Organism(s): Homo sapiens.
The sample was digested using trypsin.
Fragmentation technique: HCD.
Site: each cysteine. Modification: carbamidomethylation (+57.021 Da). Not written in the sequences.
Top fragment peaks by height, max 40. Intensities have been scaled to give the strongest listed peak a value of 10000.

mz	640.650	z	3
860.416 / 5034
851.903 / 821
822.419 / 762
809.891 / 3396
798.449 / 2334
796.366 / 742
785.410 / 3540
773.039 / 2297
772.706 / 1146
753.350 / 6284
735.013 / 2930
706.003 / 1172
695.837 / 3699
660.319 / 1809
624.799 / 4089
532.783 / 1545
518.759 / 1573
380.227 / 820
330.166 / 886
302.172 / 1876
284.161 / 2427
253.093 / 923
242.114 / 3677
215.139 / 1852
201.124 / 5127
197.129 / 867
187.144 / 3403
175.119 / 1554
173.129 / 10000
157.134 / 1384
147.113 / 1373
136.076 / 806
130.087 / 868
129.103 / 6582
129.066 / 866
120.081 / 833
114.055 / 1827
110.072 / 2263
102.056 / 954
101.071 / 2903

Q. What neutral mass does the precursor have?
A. With 1.00728 as the proton mass, (m/z − 1.00728) × 3 = 1918.928 Da.

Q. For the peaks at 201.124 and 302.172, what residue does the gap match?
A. With a residue mass of 101.048, threonine (T) matches the gap of 101.048.

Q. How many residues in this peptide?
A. Residue count: 17.

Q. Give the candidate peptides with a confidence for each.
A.
1) SLTLDAAPDHNPPCRQK: 0.99

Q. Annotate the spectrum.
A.
immonium Q: 101.07
immonium H: 110.07
y1-H2O: 129.10
y1-NH3: 130.09
y1: 147.11
a2: 173.13
int LT-CO: 187.14
int LT-H2O: 197.13
b2: 201.12
int LT: 215.14
int DH: 253.09
b3-H2O: 284.16
b3: 302.17
int TLD: 330.17
y8^2: 518.76
y10^2: 624.80
y11^2: 660.32
y12^2: 695.84
y13^2: 753.35
y6: 785.41
y14^2: 809.89
y15-NH3^2: 851.90
y15^2: 860.42